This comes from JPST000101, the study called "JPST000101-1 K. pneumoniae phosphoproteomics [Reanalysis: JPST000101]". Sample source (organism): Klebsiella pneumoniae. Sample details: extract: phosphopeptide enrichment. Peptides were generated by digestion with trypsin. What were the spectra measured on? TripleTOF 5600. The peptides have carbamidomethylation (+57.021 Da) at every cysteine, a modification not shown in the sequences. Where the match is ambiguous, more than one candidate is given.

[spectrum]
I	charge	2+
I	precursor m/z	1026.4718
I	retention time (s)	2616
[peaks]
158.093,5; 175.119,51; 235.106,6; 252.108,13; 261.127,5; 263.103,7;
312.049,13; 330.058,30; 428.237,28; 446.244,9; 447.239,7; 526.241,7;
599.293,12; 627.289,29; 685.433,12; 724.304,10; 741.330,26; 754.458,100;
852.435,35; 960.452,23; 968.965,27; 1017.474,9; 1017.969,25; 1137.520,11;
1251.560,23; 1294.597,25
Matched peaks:
175.119	y1
446.244	y3
968.965	y16++
263.103	b2
627.289	b5
741.330	b6
158.093	y1-NH3
428.237	y3-H2O
1294.597	y11-NH3
960.452	y16-NH3++
724.304	b6-NH3
235.106	a2
599.293	a5
1017.474	prec-H2O++
1017.969	prec-NH3++
252.108	int NH
Hits: {"DFLNHNPNNPAWADRDR": 0.90}
Modified residues: none
Monoisotopic mass: 2050.9358 Da
Precursor mass error: -3.3 ppm
Matched intensity: 56%
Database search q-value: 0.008
Measured neutral mass: 2050.929 Da